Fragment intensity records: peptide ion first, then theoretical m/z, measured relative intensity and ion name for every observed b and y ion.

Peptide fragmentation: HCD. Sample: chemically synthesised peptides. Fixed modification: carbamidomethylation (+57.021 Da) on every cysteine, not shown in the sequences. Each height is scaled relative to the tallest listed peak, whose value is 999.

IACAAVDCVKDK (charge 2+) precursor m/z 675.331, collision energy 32
147.113 = 91 = y1 / 185.128 = 268 = b2 / 262.140 = 170 = y2 / 345.159 = 403 = b3 / 390.235 = 210 = y3 / 416.196 = 128 = b4 / 432.218 = 11 = y7^2+ / 467.737 = 41 = y8^2+
487.233 = 95 = b5 / 489.303 = 59 = y4 / 503.255 = 72 = y9^2+ / 583.271 = 999 = y10^2+ / 586.302 = 39 = b6 / 618.789 = 533 = y11^2+ / 649.334 = 298 = y5 / 701.329 = 27 = b7
764.361 = 536 = y6 / 861.359 = 20 = b8 / 863.429 = 630 = y7 / 934.466 = 925 = y8 / 1005.503 = 795 = y9 / 1165.534 = 430 = y10 / 1203.550 = 44 = b11 / 1236.571 = 162 = y11

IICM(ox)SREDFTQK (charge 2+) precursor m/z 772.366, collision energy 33
147.113 = 999 = y1 / 227.175 = 658 = b2 / 275.171 = 571 = y2 / 376.219 = 569 = y3 / 387.206 = 295 = b3 / 511.226 = 194 = b8^2+ / 523.287 = 753 = y4 / 635.284 = 114 = b10^2+
638.314 = 176 = y5 / 659.282 = 668 = y10^2+ / 699.313 = 66 = b11^2+ / 715.824 = 366 = y11^2+ / 767.357 = 80 = y6 / 777.375 = 92 = b6 / 906.417 = 72 = b7 / 1010.490 = 217 = y8
1021.444 = 908 = b8 / 1168.513 = 454 = b9 / 1269.560 = 478 = b10 / 1317.556 = 494 = y10 / 1397.619 = 315 = b11 / 1430.640 = 78 = y11

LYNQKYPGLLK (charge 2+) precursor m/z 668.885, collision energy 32
147.113 = 394 = y1 / 260.197 = 300 = y2 / 277.155 = 292 = b2 / 373.281 = 37 = y3 / 391.198 = 119 = b3 / 409.760 = 36 = y7^2+ / 430.302 = 78 = y4 / 473.790 = 23 = y8^2+
482.748 = 31 = b8^2+ / 519.256 = 77 = b4 / 527.355 = 999 = y5 / 530.811 = 382 = y9^2+ / 539.290 = 18 = b9^2+ / 612.343 = 329 = y10^2+ / 647.351 = 56 = b5 / 690.419 = 571 = y6
810.414 = 200 = b6 / 818.513 = 355 = y7 / 907.467 = 10 = b7 / 946.572 = 115 = y8 / 964.489 = 83 = b8 / 1060.615 = 327 = y9 / 1077.573 = 144 = b9 / 1190.657 = 44 = b10
1223.678 = 33 = y10

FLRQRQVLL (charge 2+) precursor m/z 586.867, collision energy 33
132.102 = 930 = y1 / 245.186 = 759 = y2 / 351.214 = 805 = b5^2+ / 415.243 = 703 = b6^2+ / 417.261 = 437 = b3 / 464.777 = 346 = b7^2+ / 521.319 = 999 = b8^2+ / 756.473 = 674 = y6